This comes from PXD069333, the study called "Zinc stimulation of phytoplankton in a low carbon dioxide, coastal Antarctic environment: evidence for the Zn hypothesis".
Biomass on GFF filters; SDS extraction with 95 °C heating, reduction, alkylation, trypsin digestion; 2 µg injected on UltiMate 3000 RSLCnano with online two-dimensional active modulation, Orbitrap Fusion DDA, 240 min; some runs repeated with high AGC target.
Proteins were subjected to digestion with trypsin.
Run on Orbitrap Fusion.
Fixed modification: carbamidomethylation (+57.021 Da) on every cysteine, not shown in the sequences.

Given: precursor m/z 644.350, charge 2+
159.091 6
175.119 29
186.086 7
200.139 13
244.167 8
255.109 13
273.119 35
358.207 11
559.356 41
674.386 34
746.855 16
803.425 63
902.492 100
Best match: ASNIVEDLGTLR
Certainty: confident, 99%
Close rivals: none close
Modified residues: none; Chemical formula: C54H94N16O20; Bonds covered: 6 of 11; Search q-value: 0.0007; Neutral mass: 1286.685 Da; Residues the ladder does not order: A1-N3, L8-L11
Peak labels:
159.091 6 unknown
175.119 29 y1
186.086 7 unknown
200.139 13 unknown
244.167 8 unknown
255.109 13 b3-H2O
273.119 35 b3
358.207 11 unknown
559.356 41 y5
674.386 34 y6
746.855 16 unknown
803.425 63 y7
902.492 100 y8